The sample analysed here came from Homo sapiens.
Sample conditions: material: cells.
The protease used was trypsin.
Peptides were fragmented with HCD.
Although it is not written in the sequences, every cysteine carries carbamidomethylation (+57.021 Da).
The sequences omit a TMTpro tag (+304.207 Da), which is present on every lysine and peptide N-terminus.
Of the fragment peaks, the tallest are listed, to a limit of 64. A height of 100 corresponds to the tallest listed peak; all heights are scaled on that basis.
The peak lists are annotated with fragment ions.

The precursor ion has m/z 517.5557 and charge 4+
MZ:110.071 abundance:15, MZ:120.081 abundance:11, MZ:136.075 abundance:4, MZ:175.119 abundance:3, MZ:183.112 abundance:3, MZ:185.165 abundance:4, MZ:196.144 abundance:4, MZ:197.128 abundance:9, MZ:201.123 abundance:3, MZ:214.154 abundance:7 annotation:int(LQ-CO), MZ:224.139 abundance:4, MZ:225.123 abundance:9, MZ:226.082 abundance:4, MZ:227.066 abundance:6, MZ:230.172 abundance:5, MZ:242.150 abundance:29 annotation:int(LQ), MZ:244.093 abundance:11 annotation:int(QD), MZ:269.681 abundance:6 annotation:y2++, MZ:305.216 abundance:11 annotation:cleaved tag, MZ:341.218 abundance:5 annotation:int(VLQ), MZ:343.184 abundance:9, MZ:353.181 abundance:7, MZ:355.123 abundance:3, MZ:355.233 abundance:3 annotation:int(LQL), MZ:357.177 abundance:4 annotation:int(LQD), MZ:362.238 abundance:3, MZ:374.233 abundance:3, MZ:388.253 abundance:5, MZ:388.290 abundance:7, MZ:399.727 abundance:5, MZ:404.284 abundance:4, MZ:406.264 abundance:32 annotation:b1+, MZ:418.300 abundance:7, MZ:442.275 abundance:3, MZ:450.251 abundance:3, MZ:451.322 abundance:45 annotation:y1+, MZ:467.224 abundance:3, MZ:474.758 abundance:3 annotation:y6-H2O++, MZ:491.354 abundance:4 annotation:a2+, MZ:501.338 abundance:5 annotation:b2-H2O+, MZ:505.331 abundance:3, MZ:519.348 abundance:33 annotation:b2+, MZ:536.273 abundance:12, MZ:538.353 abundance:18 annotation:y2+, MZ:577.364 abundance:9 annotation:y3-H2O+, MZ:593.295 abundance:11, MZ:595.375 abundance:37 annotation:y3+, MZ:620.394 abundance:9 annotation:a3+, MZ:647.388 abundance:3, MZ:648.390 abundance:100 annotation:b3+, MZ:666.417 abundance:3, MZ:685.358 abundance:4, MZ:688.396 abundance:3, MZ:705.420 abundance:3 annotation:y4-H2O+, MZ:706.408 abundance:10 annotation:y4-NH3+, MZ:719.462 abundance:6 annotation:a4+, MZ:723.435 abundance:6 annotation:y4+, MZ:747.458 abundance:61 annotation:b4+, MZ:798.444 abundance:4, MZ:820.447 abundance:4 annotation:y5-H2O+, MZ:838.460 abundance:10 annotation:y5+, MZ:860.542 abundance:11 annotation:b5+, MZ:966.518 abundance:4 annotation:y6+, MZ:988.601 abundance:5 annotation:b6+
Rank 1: TIEVLQLQDQGSK 99%
Modified residues: only the fixed ones | Mass error: +3.3 ppm | Explained intensity: 72% | Bonds covered: 12 of 12 | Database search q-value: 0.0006 | Measured neutral mass: 2066.194 Da | Residues whose order the peaks leave open: none